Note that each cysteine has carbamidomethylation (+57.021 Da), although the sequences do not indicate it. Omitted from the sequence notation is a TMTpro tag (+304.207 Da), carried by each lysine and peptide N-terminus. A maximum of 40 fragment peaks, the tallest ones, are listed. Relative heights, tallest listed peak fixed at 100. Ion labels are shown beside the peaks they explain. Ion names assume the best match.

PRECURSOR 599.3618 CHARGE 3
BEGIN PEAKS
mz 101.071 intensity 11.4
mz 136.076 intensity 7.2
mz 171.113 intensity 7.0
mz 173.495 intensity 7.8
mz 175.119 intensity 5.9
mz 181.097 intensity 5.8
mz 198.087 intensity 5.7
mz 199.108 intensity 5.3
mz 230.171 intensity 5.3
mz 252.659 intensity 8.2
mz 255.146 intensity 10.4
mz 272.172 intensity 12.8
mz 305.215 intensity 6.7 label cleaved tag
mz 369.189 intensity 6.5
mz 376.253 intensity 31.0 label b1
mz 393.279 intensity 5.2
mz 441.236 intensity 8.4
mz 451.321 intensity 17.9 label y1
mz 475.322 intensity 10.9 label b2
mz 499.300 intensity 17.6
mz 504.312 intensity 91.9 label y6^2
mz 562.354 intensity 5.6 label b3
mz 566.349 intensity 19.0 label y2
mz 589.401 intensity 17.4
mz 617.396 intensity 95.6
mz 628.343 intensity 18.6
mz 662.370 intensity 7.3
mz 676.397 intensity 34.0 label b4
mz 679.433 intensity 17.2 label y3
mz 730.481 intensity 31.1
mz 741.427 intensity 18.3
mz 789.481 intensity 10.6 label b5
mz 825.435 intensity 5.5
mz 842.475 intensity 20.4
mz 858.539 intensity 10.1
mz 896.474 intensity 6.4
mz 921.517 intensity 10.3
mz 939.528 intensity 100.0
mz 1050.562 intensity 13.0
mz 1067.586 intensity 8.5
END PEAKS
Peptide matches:
1) AVSNINTLLDK	99%
Bonds covered: 8 of 10; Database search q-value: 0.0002; From protein: E3 ubiquitin-protein ligase UBR4 (Ubr4, A2AN08); Observed mass: 1795.064 Da

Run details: The sample analysed here came from Mus musculus. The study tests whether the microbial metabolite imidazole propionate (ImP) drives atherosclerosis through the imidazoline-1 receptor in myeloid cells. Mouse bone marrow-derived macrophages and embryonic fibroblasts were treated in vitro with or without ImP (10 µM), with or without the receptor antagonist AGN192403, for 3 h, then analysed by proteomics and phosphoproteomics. The peptides come from proteins digested with trypsin. For these measurements the instrument was Orbitrap Fusion and fragmentation was done by HCD.